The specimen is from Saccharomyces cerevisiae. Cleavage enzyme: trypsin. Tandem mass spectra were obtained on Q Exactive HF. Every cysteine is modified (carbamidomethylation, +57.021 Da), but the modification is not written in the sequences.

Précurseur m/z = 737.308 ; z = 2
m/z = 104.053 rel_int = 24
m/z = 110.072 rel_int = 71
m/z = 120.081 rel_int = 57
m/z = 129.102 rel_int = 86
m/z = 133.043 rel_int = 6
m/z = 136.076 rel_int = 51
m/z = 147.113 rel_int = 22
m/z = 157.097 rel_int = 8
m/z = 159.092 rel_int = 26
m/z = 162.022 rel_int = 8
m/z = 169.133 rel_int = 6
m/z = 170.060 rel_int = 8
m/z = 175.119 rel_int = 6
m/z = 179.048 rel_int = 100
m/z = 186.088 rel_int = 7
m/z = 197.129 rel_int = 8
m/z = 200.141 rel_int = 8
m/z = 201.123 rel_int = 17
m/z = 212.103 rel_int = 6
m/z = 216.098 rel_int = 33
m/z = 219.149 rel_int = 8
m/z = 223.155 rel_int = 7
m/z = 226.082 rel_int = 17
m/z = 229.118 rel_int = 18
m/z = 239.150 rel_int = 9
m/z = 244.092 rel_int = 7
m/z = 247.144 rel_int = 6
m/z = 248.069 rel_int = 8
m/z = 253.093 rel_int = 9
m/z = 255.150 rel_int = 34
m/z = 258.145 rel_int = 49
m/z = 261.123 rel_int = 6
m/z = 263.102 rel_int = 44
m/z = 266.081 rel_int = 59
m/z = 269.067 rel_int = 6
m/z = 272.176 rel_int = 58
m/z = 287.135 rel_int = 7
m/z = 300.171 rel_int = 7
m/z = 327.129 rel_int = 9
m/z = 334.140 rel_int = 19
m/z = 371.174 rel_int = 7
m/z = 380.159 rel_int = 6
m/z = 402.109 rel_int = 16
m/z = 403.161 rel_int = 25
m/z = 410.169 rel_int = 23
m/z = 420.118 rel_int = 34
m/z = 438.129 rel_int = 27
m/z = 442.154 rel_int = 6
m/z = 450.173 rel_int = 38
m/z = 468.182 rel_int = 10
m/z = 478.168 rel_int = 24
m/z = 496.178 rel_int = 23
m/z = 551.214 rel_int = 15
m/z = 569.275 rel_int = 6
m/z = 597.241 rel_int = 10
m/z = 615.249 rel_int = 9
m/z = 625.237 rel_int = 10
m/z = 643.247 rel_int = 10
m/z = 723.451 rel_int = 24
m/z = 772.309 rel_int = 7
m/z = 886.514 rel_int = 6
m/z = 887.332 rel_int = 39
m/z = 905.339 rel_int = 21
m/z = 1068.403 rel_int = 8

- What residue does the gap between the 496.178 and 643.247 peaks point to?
  The residue matching the gap of 147.069 is phenylalanine (F), residue mass 147.068.

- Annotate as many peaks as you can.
  - y1, 147.113
- y4, 569.275
- b2, 244.092
- b4, 496.178
- b5, 643.247
- b7, 905.339
- b8, 1068.403
- y1-H2O, 129.102
- y2-NH3, 258.145
- y5-NH3++, 334.140
- b2-H2O, 226.082
- b4-H2O, 478.168
- b5-H2O, 625.237
- b6-H2O, 772.309
- b7-H2O, 887.332
- a2, 216.098
- a4, 468.182
- a5, 615.249
- internal FFD, 410.169
- imm(M), 104.053
- imm(H), 110.072
- imm(F), 120.081
- imm(Y), 136.076

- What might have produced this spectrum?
  ENDHFFDYMQK
Posterior probability: 99%

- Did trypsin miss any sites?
  No.

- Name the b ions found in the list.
  b2, b4, b5, b7 and b8.

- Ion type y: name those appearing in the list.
  y1 and y4.

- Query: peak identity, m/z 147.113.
  The peak at m/z 147.113 belongs to y1, i.e. the last residue (K), charge 1+.